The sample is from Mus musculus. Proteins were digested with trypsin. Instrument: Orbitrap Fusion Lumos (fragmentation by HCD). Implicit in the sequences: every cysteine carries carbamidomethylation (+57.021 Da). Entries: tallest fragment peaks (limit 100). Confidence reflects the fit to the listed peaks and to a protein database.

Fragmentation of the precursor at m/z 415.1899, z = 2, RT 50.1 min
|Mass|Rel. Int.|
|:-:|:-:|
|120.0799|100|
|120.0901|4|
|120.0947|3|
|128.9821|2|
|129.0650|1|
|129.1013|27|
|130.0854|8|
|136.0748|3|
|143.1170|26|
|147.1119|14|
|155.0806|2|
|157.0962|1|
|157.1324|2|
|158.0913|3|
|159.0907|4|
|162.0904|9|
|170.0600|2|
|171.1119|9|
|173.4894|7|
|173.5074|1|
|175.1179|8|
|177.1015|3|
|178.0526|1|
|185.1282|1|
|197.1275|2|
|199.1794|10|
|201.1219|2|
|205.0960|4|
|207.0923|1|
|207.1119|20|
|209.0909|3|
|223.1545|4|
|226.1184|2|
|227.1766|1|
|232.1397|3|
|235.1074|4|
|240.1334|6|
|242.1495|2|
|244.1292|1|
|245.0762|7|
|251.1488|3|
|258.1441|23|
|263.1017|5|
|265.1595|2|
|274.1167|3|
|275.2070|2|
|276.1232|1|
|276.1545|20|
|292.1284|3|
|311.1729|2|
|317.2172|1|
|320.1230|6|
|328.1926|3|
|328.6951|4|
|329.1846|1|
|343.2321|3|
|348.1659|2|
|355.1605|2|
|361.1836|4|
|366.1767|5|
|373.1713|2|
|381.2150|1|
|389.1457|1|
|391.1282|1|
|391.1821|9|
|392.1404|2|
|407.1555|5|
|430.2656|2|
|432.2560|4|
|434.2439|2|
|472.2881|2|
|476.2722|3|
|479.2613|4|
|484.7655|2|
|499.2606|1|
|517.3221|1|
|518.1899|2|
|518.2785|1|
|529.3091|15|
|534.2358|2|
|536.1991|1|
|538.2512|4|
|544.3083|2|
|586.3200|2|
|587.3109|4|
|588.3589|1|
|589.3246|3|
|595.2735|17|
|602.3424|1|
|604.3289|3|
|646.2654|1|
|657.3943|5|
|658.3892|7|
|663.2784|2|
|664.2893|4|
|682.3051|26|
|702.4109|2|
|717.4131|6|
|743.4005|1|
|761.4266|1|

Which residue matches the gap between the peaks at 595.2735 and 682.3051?
Between the peaks lies a gap of 87.0316, matching serine (S), for which the residue mass is 87.0320.

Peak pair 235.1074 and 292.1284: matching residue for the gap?
Subtraction gives 57.0210, which matches the residue mass of glycine (G) (57.0215).

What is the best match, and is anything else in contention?
FSGFDEK [confident]

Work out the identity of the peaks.
* 147.1119 = y1
* 276.1545 = y2
* 391.1821 = y3
* 538.2512 = y4
* 595.2735 = y5
* 682.3051 = y6
* 235.1074 = b2
* 292.1284 = b3
* 129.1013 = y1-H2O
* 130.0854 = y1-NH3
* 258.1441 = y2-H2O
* 373.1713 = y3-H2O
* 664.2893 = y6-H2O
* 274.1167 = b3-H2O
* 207.1119 = a2
* 177.1015 = internal-GF-CO
* 205.0960 = internal-GF
* 245.0762 = internal-DE
* 263.1017 = internal-FD
* 320.1230 = internal-GFD
* 407.1555 = internal-SGFD
* 120.0799 = F immonium